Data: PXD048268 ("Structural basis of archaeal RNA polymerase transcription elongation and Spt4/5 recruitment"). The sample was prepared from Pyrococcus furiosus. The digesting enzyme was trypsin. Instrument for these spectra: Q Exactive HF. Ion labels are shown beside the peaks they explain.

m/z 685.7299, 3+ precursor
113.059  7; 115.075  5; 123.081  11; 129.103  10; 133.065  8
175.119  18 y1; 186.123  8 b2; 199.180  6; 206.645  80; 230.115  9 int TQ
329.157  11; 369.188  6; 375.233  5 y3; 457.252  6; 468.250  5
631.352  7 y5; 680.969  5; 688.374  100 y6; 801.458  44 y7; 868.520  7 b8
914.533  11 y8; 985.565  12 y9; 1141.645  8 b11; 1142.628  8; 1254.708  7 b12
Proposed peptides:
- GKILNITQMAALLGQQSIR (99%)
Molecular formula: C89H159N27O26S
Backbone bonds with an ion: 9 of 18
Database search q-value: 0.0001
Measured neutral mass: 2054.168 Da
Residues the ladder does not order: G1-K2, I3-Q8, M9-A10, S17-I18